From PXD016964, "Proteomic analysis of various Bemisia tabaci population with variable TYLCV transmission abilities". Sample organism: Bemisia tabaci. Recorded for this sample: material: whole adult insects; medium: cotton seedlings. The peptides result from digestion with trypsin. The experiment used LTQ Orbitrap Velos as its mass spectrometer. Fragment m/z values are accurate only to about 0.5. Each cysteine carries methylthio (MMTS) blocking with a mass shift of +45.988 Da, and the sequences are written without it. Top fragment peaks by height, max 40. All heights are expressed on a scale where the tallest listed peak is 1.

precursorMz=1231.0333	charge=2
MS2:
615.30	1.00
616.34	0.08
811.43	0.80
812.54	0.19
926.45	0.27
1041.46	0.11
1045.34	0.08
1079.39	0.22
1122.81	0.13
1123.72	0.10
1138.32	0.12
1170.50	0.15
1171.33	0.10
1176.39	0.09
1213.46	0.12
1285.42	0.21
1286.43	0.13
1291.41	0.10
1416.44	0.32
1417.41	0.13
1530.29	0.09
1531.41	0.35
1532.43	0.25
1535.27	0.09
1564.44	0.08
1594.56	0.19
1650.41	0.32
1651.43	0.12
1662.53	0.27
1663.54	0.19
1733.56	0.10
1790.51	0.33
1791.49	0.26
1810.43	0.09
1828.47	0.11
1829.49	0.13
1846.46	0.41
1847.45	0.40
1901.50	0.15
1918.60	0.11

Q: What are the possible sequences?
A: {"ATNQQQGAMDMDEDDPVPEITR": "secure"}

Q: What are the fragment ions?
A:
615.30  y5
616.34  y5 13C
811.43  y7
812.54  y7 13C
926.45  y8
1041.46  y9
1045.34  b10
1170.50  y10
1171.33  y10 13C
1176.39  b11
1285.42  y11
1286.43  y11 13C
1291.41  b12
1416.44  y12
1417.41  y12 13C
1531.41  y13
1532.43  y13 13C
1535.27  b14
1650.41  b15
1651.43  b15 13C
1662.53  y14
1663.54  y14 13C
1733.56  y15
1790.51  y16
1791.49  y16 13C
1828.47  b17-H2O
1846.46  b17
1847.45  b17 13C
1918.60  y17

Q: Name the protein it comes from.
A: vesicle-fusing ATPase (BEMITA_LOCUS9787, A0A9P0G2J7), residues 712 to 733; number of other genes with the same peptide: 1.

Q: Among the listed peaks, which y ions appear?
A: y5, y7, y8, y9, y10, y11, y12, y13, y14, y15, y16 and y17.

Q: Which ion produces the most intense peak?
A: You are looking at y5 at m/z 615.30, which corresponds to the last 5 residues (PEITR), charge 1+.